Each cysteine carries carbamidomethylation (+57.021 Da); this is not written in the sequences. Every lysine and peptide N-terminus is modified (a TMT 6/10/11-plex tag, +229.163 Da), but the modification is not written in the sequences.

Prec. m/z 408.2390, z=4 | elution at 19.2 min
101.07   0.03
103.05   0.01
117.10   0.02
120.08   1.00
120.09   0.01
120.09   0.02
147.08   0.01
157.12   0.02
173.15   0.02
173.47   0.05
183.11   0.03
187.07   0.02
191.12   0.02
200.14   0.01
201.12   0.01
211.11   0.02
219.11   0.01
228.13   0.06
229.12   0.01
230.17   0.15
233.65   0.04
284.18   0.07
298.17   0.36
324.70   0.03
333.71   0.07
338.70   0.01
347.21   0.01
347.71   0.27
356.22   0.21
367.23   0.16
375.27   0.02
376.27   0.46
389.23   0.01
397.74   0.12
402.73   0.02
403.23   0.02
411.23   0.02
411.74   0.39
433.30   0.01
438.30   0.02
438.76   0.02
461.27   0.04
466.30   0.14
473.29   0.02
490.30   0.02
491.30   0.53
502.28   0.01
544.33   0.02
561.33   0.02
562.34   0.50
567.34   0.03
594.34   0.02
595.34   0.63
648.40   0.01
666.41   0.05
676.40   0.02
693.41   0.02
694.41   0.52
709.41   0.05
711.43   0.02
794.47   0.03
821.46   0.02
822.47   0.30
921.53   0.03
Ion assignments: 120.08 -> immonium F, 595.34 -> b3, 491.30 -> y2, 694.41 -> b4, 562.34 -> y3, 376.27 -> y1, 411.74 -> b5^2+, 298.17 -> b3^2+, 822.47 -> b5, 347.71 -> b4^2+, 367.23 -> b1, 230.17 -> cleaved tag, 466.30 -> b2, 228.13 -> internal VQ, 666.41 -> a4, 709.41 -> y4, 233.65 -> b2^2+, 461.27 -> b6^2+, 794.47 -> a5, 921.53 -> b6, 567.34 -> a3, 101.07 -> immonium Q, 211.11 -> internal VE-H2O, 676.40 -> b4-H2O, 402.73 -> b5-H2O^2+, 473.29 -> y2-H2O, 438.30 -> a2, 191.12 -> internal FA-CO, 544.33 -> y3-H2O, 187.07 -> internal AD, 403.23 -> b5-NH3^2+, 338.70 -> b4-H2O^2+, 201.12 -> internal VE-CO, 229.12 -> internal VE, 219.11 -> internal FA, 200.14 -> internal VQ-CO
Best hit: HVEVQVFADK - high, 99%
Modifications: only the fixed ones
Precursor mass error: -1.4 ppm
Share of listed intensity explained: 86%
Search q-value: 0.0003
Protein match: Acetyl-CoA hydrolase (CTHT_0015140, G0S1X1)
Position in protein: 900-909
Measured neutral mass: 1628.927 Da
Order not fixed by the main ion series: none

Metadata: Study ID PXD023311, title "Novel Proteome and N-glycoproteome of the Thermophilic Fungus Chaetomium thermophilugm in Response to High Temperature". The material is from Thermochaetoides thermophila. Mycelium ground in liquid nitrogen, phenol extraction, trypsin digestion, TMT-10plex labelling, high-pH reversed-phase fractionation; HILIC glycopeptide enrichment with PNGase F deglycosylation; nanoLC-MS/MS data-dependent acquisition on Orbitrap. Proteolysis was carried out with trypsin. MS2 spectra: HCD, acquired on Q Exactive Plus.